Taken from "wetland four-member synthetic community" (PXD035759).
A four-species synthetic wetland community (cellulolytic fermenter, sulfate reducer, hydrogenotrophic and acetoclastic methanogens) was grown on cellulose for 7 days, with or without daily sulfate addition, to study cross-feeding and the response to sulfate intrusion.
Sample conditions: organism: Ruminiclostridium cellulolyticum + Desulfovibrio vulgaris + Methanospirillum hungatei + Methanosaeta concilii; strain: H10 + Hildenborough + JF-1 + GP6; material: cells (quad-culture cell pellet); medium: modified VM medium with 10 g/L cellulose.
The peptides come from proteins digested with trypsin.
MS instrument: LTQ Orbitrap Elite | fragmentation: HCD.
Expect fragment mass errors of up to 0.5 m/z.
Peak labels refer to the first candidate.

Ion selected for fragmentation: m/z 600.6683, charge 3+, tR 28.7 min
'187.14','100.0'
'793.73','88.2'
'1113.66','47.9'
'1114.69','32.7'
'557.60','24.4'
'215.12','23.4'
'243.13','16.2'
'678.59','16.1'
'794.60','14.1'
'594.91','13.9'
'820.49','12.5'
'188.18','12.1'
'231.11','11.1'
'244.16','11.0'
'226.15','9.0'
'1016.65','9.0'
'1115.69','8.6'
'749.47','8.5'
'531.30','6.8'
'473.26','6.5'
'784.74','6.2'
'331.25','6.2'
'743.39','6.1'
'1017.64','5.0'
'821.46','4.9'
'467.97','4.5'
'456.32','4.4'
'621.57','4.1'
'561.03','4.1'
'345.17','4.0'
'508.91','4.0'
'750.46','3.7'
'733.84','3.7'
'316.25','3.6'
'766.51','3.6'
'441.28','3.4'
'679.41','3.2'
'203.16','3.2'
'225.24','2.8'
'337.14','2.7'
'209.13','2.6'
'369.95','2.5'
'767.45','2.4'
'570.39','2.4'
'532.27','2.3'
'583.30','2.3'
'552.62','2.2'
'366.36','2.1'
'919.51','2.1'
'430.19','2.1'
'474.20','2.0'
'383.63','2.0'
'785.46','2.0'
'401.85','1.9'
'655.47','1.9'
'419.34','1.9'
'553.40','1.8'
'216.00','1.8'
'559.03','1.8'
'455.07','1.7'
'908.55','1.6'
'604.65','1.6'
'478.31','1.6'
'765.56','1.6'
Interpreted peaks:
244.16  y2
331.25  y3
430.19  y4
749.47  y7
820.49  y8
919.51  y9
1016.65  y10
508.91  y10^2
1113.66  y11
557.60  y11^2
621.57  y12^2
678.59  y13^2
793.73  y15^2
215.12  b2
316.25  b3
441.28  b8^2
226.15  y2-18
766.51  b7-18
187.14  a2
594.91  prec-18^3
750.46  y7 13C
821.46  y8 13C
1017.64  y10 13C
1114.69  y11 13C
Putative peptide: TITENKPPVAAFTVSPK - secure, 99%
PTMs: none
Elemental formula: C82H134N20O25
Calculated monoisotopic mass: 1798.9829 Da
Precursor mass error: +0.1 ppm
Explained intensity: 73%
Bonds covered: 12 of 16
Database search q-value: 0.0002
Protein: cellulase (Ccel_0429, B8I5Z5)
Residues: 613-629
Taxon: Ruminiclostridium cellulolyticum
Order not fixed by the main ion series: T1-I2, A11-T13, P16-K17